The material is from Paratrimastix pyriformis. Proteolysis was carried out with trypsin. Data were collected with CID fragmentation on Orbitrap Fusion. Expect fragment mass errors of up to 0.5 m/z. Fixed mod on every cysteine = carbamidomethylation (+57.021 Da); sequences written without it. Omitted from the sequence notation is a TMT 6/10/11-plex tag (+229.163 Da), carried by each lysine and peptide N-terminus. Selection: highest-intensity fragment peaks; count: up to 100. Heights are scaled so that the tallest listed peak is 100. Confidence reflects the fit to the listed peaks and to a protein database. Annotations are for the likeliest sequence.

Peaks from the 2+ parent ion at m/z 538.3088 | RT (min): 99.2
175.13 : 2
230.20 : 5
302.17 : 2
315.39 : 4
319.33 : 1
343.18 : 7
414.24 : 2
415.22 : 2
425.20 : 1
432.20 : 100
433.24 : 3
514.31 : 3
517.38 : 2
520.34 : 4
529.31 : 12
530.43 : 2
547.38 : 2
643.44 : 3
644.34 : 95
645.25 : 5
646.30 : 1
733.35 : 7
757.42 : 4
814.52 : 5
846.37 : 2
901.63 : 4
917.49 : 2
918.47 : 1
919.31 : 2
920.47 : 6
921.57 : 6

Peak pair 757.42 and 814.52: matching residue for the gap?
The difference is 57.10, which corresponds to glycine (G), residue mass 57.02.

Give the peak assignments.
* 175.13 = y(1)+ +R
* 432.20 = y(4)+ +LGS
* 733.35 = y(6)+ +WD
* 343.18 = b(1)+ +I
* 644.34 = b(3)+ +WD
* 757.42 = b(4)+ +L
* 814.52 = b(5)+ +G
* 901.63 = b(6)+ +S
* 414.24 = y(4)-H2O+
* 415.22 = y(4)-NH3+
* 315.39 = a(1)+
* 433.24 = y(4)+ 13C
* 645.25 = b(3)+ 13C

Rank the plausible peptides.
IWDLGSR, probability 0.99

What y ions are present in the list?
y1, y4 and y6.

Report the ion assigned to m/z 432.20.
The ion at m/z 432.20 is y(4)+, corresponding to the last 4 residues (LGSR), charge 1+.

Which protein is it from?
WD repeat protein 61 (PAPYR_2648, A0ABQ8UQR9), residues 260 to 266.